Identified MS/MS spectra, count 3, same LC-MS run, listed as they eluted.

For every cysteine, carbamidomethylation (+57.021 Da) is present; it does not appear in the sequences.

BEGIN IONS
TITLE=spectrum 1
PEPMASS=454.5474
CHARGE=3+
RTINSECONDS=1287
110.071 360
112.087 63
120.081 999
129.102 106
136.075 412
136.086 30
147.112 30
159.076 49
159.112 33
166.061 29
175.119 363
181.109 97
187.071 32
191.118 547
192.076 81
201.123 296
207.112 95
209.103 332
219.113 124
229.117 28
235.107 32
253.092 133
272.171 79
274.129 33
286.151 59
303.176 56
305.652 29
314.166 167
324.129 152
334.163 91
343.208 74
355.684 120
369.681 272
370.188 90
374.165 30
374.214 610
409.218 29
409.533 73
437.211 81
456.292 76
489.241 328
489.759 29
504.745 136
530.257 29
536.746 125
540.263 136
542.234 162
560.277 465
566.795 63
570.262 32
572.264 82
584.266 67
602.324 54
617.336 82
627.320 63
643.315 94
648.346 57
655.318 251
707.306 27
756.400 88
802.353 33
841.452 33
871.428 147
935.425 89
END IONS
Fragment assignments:
175.119 y1
303.176 y2
374.214 y3
489.241 y4
560.277 y5
707.306 y6
935.425 y8
536.746 y9^2+
572.264 y10^2+
219.113 b2
542.234 b5
655.318 b6
802.353 b7
286.151 y2-17
643.315 y6-64
756.400 y7-64
871.428 y8-64
504.745 y9-64^2+
540.263 y10-64^2+
191.118 a2
627.320 a6
159.076 int. AD-28
181.109 int. AH-28
187.071 int. AD
201.123 int. DL-28
209.103 int. AH
229.117 int. DL
253.092 int. HD
324.129 int. AHD
437.211 int. AHDL
110.071 immonium H
112.087 immonium R-17
120.081 immonium F
Candidates, best first:
#1 AFAHDLM(ox)ADAQR 99%
Calculated monoisotopic mass: 1360.6194 Da | Mass error: +0.7 ppm | Share of listed intensity explained: 73% | Cleavages seen: 10 of 11 | From protein: Arylsulfatase A (ARSA, P15289) | Neutral mass: 1360.620 Da | Order not fixed by the main ion series: A1-F2

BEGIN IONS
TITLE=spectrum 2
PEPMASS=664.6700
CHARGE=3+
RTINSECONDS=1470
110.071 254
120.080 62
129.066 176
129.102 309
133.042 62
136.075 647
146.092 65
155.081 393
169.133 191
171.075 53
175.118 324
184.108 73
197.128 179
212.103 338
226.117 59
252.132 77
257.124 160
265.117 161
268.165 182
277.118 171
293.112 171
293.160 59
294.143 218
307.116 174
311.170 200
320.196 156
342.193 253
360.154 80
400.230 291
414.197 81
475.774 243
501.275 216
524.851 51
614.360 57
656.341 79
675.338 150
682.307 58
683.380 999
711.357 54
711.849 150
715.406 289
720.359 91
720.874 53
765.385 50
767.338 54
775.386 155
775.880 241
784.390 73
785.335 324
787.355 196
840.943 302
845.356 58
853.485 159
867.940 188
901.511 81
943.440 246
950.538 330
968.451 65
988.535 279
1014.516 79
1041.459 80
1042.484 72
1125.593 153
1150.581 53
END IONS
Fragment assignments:
175.118 y1
400.230 y3
501.275 y4
614.360 y5
715.406 y6
901.511 y8
988.535 y9
1125.593 y10
656.341 y12^2+
720.359 y13^2+
784.390 y14^2+
840.943 y15^2+
212.103 b2
311.170 b3
711.357 y13-18^2+
711.849 y13-17^2+
775.386 y14-18^2+
775.880 y14-17^2+
293.160 b3-18
294.143 b3-17
184.108 a2
110.071 immonium H
Candidates, best first:
#1 NPVLQQDAHSSVTITPQR at M+1 90%
Calculated monoisotopic mass: 1990.0232 Da | Share of listed intensity explained: 35% | Cleavages seen: 13 of 17 | From protein: CD276 antigen (CD276, Q5ZPR3) | Neutral mass: 1990.988 Da (M+1 peak) | Order not fixed by the main ion series: N1-P2, D7-A8, S11-V12, P16-Q17

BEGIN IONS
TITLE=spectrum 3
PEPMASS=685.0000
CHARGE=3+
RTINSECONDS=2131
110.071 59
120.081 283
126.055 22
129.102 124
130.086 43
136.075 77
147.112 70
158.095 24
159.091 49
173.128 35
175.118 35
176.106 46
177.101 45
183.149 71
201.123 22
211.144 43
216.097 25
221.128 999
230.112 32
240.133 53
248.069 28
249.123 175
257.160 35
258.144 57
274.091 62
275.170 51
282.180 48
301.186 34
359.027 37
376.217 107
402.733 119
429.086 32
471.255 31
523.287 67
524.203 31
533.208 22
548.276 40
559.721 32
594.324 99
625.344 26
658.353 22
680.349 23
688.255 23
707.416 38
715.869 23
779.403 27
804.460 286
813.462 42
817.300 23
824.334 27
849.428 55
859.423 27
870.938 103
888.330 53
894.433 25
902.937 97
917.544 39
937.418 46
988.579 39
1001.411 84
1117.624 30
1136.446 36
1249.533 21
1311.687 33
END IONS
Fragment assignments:
147.112 y1
275.170 y2
376.217 y3
523.287 y4
594.324 y5
804.460 y7
402.733 y7^2+
917.544 y8
988.579 y9
1117.624 y10
779.403 y14^2+
859.423 y15^2+
902.937 y16^2+
249.123 b2
533.208 b9^2+
1136.446 b10
1249.533 b11
129.102 y1-18
130.086 y1-17
257.160 y2-18
258.144 y2-17
870.938 y16-64^2+
894.433 y16-17^2+
1001.411 b9-64
524.203 b9-18^2+
559.721 b10-18^2+
221.128 a2
183.149 int. LP-28
211.144 int. LP
230.112 int. TQ
248.069 int. SC
282.180 int. ALP
658.353 int. PLAFTQ
110.071 immonium H
120.081 immonium F
Candidates, best first:
#1 TFSCM(ox)VGHEALPLAFTQK 99%
Calculated monoisotopic mass: 2051.9809 Da | Mass error: -1.3 ppm | Share of listed intensity explained: 76% | Cleavages seen: 12 of 17 | Neutral mass: 2051.978 Da | Order not fixed by the main ion series: T1-F2, M5-H8, P12-L13

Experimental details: Material from Homo sapiens was analysed. Sample details: material: urine; clinical group: healthy; extract: protein fraction (ultrafiltration retentate, digested); fraction: fraction 6; method: LC-MS/MS, Q Exactive. Tandem mass spectra were obtained by HCD.